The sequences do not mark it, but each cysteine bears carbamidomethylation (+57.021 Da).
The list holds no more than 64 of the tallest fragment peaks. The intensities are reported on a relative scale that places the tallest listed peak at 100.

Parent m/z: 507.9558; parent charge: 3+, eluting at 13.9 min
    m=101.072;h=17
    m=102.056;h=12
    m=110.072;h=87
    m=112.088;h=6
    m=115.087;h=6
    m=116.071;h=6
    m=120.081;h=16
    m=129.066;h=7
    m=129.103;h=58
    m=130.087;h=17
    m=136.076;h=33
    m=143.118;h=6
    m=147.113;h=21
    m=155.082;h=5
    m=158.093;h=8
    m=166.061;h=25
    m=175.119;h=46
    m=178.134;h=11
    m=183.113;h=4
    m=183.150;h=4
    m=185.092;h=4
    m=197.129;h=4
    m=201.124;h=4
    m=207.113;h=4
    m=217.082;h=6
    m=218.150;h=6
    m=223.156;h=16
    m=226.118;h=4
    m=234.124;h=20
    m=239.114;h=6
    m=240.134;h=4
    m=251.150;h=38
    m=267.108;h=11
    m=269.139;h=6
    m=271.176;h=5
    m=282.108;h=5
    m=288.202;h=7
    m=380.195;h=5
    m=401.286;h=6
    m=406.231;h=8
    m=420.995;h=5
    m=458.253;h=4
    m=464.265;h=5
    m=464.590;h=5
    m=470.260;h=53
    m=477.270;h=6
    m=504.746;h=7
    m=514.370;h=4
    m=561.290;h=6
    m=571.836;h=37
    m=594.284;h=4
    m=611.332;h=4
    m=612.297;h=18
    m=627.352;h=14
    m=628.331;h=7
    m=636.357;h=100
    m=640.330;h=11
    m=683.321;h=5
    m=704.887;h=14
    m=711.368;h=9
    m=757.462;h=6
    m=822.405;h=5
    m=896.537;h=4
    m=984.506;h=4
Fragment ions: 101.072: Q immonium | 102.056: E immonium | 110.072: H immonium | 112.088: R-NH3 immonium | 158.093: y_1-NH3 | 175.119: y_1 | 223.156: a_2 | 239.114: internal HE-CO | 251.150: b_2 | 267.108: internal HE | 271.176: y_2-NH3 | 288.202: y_2 | 380.195: b_3 | 401.286: y_3 | 470.260: y_11 3+ | 504.746: b_8 2+ | 514.370: y_4 | 561.290: b_9 2+ | 571.836: y_9 2+ | 627.352: y_10-H2O 2+ | 636.357: y_10 2+ | 704.887: y_11 2+ | 757.462: y_6 | 896.537: y_7-NH3
Best candidate: LHETQRENLLLR
Conf.: 99%
Molecular formula: C65H112N22O20 | Intensity explained: 57% | Backbone bonds with an ion: 8 of 11 | Protein match: Coiled-coil domain-containing protein 88B (CCDC88B, A6NC98) | Precursor neutral mass: 1520.846 Da

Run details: Material from Homo sapiens was analysed. Conditions of this sample: material: peripheral blood mononuclear cells; treatment: inflammatory stimulation plus dexamethasone; extract: cytoplasmic proteins. Digestion enzyme: trypsin. The experiment used HCD for fragmentation.